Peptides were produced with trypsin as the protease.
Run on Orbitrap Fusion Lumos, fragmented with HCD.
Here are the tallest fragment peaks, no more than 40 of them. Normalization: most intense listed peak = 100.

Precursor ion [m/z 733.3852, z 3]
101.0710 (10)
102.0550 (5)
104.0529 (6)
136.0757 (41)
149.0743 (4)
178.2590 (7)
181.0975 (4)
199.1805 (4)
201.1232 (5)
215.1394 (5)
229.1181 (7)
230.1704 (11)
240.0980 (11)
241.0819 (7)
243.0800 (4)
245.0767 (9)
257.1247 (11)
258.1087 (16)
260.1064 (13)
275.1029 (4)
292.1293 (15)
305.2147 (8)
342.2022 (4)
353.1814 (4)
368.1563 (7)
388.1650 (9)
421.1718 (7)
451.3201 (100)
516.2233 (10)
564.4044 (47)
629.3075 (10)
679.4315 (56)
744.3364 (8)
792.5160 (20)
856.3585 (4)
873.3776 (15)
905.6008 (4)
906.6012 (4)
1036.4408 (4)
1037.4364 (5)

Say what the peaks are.
451.32 is y1; 564.40 is y2; 679.43 is y3; 792.52 is y4; 905.60 is y5; 260.11 is b2; 388.17 is b3; 516.22 is b4; 629.31 is b5; 744.34 is b6; 873.38 is b7; 1036.44 is b8; 243.08 is b2-NH3; 856.36 is b7-NH3; 201.12 is LD-CO internal; 229.12 is LD internal; 240.10 is QE-H2O internal; 245.08 is DE internal; 257.12 is QQ internal; 258.11 is QE internal; 292.13 is YQ internal; 342.20 is LLD internal; 421.17 is EYQ internal; 101.07 is Q immonium; 102.06 is E immonium; 104.05 is M immonium; 136.08 is Y immonium; 305.21 is whole tag; 906.60 is y5 isotope; 1037.44 is b8 isotope

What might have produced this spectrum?
MQQQLDEYQELLDIK[TMTpro], probability 99%